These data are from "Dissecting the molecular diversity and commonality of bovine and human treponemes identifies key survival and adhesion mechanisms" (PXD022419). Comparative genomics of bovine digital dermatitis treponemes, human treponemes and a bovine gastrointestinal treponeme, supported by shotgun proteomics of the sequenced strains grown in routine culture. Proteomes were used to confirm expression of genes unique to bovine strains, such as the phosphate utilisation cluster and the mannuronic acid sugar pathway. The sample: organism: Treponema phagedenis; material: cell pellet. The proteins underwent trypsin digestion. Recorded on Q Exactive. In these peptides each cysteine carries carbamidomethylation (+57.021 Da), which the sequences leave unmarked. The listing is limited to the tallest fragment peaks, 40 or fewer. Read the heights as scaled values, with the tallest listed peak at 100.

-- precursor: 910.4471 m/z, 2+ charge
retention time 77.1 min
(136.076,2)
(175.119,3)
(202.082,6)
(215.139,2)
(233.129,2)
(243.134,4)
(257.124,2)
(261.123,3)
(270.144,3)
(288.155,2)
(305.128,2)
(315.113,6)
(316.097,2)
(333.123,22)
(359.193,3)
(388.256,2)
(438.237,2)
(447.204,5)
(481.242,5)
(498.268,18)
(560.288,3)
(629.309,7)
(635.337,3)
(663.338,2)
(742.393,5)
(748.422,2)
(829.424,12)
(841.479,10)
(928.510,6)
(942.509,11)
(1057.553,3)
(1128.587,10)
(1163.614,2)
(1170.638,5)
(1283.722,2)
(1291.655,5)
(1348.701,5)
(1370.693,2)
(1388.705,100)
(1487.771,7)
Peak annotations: y1 175.12 | y4 498.27 | y5 629.31 | y6 742.39 | y7 829.42 | y8 942.51 | y9 1128.59 | y10 1291.66 | y11 1388.71 | y12 1487.77 | b2 202.08 | b3 333.12 | y4-NH3 481.24 | y11-H2O 1370.69 | b3-H2O 315.11 | b3-NH3 316.10 | a3 305.13 | int. PY-CO 233.13 | int. PY 261.12 | int. PYW 447.20 | int. PYWL 560.29 | immonium Y 136.08
Plausible peptides:
1) NSMVPYWLSLMPPER (99%)
Modifications: none; Formula: C83H126N20O22S2; Monoisotopic mass: 1818.8797 Da; Mass error: -0.0 ppm; Backbone bonds with an ion: 11 of 14; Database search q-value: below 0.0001; Source protein: Flagellar protein FlbB (FUT82_14760, A0A0B7GTV2); Location: 175-189; Observed mass: 1818.880 Da; Residues whose order the peaks leave open: N1-S2, P12-E14
Likely interfering peptide: SSLAIGQWEVILNSSSK [z=2] - b3 288.16 | b4 359.19 | y6 635.34 | y7 748.42